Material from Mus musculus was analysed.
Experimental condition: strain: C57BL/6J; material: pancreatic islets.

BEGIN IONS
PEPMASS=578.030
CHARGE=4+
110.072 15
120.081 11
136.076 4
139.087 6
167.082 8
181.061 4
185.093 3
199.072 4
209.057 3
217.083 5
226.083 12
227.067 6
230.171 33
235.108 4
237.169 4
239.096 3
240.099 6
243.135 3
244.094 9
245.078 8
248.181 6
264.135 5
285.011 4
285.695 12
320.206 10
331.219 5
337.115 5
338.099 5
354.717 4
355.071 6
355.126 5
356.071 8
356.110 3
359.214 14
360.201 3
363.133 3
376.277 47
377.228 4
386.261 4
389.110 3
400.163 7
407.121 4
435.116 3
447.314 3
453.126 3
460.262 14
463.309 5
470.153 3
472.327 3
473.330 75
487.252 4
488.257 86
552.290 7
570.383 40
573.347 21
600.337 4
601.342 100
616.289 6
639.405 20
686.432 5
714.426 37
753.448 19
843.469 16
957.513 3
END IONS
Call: (+229.16)-EELLENEDEQNS(+79.97)PPK(+229.16) [99%]
Modified residues: a TMT 6/10/11-plex tag on the N-terminus, phosphorylation on S12 and a TMT 6/10/11-plex tag on K15
Formula: C89[13C]8H156N21[15N]2O39P
Monoisotopic mass: 2308.0877 Da
Intensity explained: 76%
Organism: Mus musculus
Neutral mass: 2308.091 Da
Stretches of unproven order: E7-S12
Labelled peaks:
217.08 → int ED-CO
226.08 → int EN-H2O
227.07 → int ED-H2O
230.17 → intact tag
237.17 → y2++
243.14 → int EL
244.09 → int EN
245.08 → int ED
285.70 → y3++
320.21 → y4-H3PO4++
331.22 → a1
359.21 → b1
376.28 → y1
377.23 → y5-H3PO4++
460.26 → a2
473.33 → y2
488.26 → b2
570.38 → y3
573.35 → a3
601.34 → b3
639.41 → y4-H3PO4
686.43 → a4
714.43 → b4
753.45 → y5-H3PO4
843.47 → b5
957.51 → b6